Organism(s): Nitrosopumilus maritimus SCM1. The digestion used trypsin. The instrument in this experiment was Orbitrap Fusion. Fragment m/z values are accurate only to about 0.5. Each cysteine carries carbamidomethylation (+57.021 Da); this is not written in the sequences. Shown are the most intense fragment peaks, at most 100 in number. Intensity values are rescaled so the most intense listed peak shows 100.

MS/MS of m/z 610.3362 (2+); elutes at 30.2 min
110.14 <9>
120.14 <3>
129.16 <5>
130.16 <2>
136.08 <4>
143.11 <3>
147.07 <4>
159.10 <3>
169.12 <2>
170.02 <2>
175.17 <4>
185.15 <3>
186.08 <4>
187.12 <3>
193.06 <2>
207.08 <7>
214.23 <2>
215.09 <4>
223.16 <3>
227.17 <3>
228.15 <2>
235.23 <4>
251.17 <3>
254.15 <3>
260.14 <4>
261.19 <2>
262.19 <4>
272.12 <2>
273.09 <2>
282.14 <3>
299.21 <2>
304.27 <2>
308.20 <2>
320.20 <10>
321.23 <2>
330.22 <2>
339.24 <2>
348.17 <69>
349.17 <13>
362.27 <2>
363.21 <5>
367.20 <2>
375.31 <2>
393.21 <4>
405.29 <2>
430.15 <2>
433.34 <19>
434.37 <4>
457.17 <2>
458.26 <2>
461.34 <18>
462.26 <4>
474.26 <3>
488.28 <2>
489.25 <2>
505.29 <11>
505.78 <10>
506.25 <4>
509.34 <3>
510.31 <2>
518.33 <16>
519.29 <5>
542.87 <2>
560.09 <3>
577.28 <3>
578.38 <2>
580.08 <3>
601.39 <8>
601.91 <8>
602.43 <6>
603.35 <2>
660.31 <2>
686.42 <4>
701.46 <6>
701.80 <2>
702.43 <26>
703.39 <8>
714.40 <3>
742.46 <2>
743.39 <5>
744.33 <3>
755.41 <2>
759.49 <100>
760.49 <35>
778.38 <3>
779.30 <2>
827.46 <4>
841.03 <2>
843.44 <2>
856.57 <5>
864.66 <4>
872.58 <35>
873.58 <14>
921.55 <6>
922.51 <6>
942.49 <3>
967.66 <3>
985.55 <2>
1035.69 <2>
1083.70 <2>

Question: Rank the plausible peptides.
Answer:
1. (pyro)-QVHIGPVLMSR (99%)

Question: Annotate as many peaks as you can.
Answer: immonium H 110.14, y1+ 175.17, y2+ 262.19, a3+ 320.20, b3-H2O+ 330.22, b3+ 348.17, y3+ 393.21, a4+ 433.34, b4+ 461.34, b4+ isotope 462.26, y4-H2O+ 488.28, y4-NH3+ 489.25, y9++ 505.29, b5+ 518.33, b5+ isotope 519.29, prec-H2O++ 601.39, y6+ 702.43, y6+ isotope 703.39, b7+ 714.40, y7-NH3+ 742.46, y7+ 759.49, y7+ isotope 760.49, b8+ 827.46, y8+ 872.58, y8+ isotope 873.58

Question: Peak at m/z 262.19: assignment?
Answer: m/z 262.19, ion y2+, the last 2 residues (SR), charge 1+.